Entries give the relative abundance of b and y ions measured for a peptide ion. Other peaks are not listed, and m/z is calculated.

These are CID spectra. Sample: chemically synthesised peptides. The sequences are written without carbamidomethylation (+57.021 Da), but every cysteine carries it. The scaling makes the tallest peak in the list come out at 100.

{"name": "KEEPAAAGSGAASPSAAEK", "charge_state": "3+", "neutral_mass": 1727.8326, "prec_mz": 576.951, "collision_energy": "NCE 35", "data": [[258.145,1,"b2"],[276.155,2,"y2"],[301.661,5,"y6++"],[345.177,3,"y7++"],[347.193,2,"y3"],[349.179,1,"b7++"],[377.690,3,"b8++"],[380.695,4,"y8++"],[387.187,2,"b3"],[416.214,3,"y9++"],[418.230,3,"y4"],[421.206,10,"b9++"],[444.725,6,"y10++"],[449.717,13,"b10++"],[484.240,2,"b4"],[485.235,47,"b11++"],[488.241,5,"y11++"],[505.262,4,"y5"],[516.751,8,"y12++"],[520.754,100,"b12++"],[552.270,5,"y13++"],[555.277,19,"b5"],[564.270,79,"b13++"],[602.314,42,"y6"],[612.796,2,"b14++"],[623.307,1,"y15++"],[626.314,6,"b6"],[656.312,3,"b15++"],[671.833,6,"y16++"],[689.346,56,"y7"],[691.831,9,"b16++"],[697.352,10,"b7"],[727.350,8,"b17++"],[736.355,2,"y17++"],[754.373,5,"b8"],[760.384,39,"y8"],[791.871,27,"b18++"],[800.876,3,"y18++"],[831.421,9,"y9"],[841.405,7,"b9"],[888.442,6,"y10"],[898.427,4,"b10"],[969.464,3,"b11"],[1032.496,1,"y12"],[1040.501,2,"b12"]]}

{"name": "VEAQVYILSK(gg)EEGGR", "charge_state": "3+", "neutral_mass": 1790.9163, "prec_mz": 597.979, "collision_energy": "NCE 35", "data": [[229.118,15,"b2"],[289.162,4,"y3"],[300.155,3,"b3"],[395.196,4,"y6++"],[418.204,4,"y4"],[428.214,4,"b4"],[438.712,11,"y7++"],[495.254,12,"y8++"],[527.282,5,"b5"],[547.247,10,"y5"],[551.796,7,"y9++"],[623.346,1,"b10++"],[633.328,13,"y10++"],[682.862,19,"y11++"],[687.867,5,"b11++"],[690.346,5,"b6"],[746.891,12,"y12++"],[780.899,3,"b13++"],[782.410,100,"y13++"],[789.385,4,"y6"],[803.430,10,"b7"],[809.410,4,"b14++"],[846.931,16,"y14++"],[876.417,6,"y7"],[916.514,4,"b8"],[989.501,5,"y8"],[1102.585,1,"y9"]]}

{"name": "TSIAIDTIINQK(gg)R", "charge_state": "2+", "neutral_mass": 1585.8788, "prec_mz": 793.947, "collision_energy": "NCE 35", "data": [[302.171,4,"b3"],[373.208,14,"b4"],[417.257,15,"y2"],[443.267,2,"y6++"],[486.292,8,"b5"],[493.791,1,"y7++"],[545.315,20,"y3"],[551.304,5,"y8++"],[601.319,7,"b6"],[607.846,7,"y9++"],[643.365,24,"y10++"],[659.358,79,"y4"],[699.907,16,"y11++"],[702.367,11,"b7"],[743.423,3,"y12++"],[772.442,100,"y5"],[815.451,10,"b8"],[885.526,24,"y6"],[928.535,8,"b9"],[986.574,35,"y7"],[1042.578,3,"b10"],[1101.601,73,"y8"],[1170.636,5,"b11"],[1214.685,20,"y9"],[1285.722,7,"y10"],[1398.806,1,"y11"],[1412.774,7,"b12"]]}

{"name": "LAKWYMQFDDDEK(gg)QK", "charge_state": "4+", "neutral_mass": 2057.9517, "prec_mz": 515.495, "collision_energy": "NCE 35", "data": [[157.115,2,"b3++"],[185.128,4,"b2"],[259.158,2,"y3++"],[275.171,4,"y2"],[313.223,1,"b3"],[323.680,2,"y4++"],[380.172,3,"y8+++"],[381.193,7,"y5++"],[397.207,10,"b6++"],[422.858,4,"y9+++"],[438.707,8,"y6++"],[461.236,13,"b7++"],[466.538,5,"y10+++"],[496.220,40,"y7++"],[499.303,3,"b4"],[520.893,1,"y11+++"],[534.770,2,"b8++"],[569.754,45,"y8++"],[582.919,2,"y12+++"],[592.284,5,"b9++"],[595.603,7,"b13+++"],[625.617,100,"y13+++"],[633.784,11,"y9++"],[638.289,4,"b14+++"],[646.352,4,"y4"],[649.797,75,"b10++"],[662.366,9,"b5"],[699.304,5,"y10++"],[707.311,6,"b11++"],[761.379,2,"y5"],[771.832,2,"b12++"],[780.835,3,"y11++"],[793.407,6,"b6"],[873.875,2,"y12++"],[876.406,2,"y6"],[892.901,1,"b13++"],[921.465,2,"b7"]]}

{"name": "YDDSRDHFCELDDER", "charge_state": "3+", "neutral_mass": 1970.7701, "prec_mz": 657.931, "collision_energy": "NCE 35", "data": [[279.098,1,"b2"],[304.162,39,"y2"],[394.124,2,"b3"],[419.188,5,"y3"],[445.175,6,"b7++"],[468.690,2,"y7++"],[518.710,9,"b8++"],[534.215,6,"y4"],[542.224,7,"y8++"],[598.725,10,"b9++"],[610.754,6,"y9++"],[637.258,2,"b5"],[647.299,9,"y5"],[663.246,3,"b10++"],[719.788,8,"b11++"],[752.285,5,"b6"],[776.342,12,"y6"],[777.302,15,"b12++"],[789.834,9,"y12++"],[834.815,100,"b13++"],[847.347,11,"y13++"],[889.344,14,"b7"],[899.336,5,"b14++"],[904.861,8,"y14++"],[936.373,14,"y7"],[1036.412,4,"b8"],[1083.441,4,"y8"]]}

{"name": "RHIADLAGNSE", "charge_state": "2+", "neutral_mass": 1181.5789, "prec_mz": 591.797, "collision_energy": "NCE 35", "data": [[235.092,16,"y2"],[294.167,8,"b2"],[349.135,3,"y3"],[353.703,3,"b6++"],[389.222,15,"b7++"],[406.157,9,"y4"],[407.251,22,"b3"],[417.733,5,"b8++"],[474.754,39,"b9++"],[477.194,21,"y5"],[478.288,23,"b4"],[518.270,100,"b10++"],[705.305,7,"y7"],[706.399,39,"b6"],[776.342,11,"y8"],[777.437,59,"b7"],[834.458,15,"b8"],[889.426,6,"y9"],[948.501,21,"b9"],[1035.533,2,"b10"]]}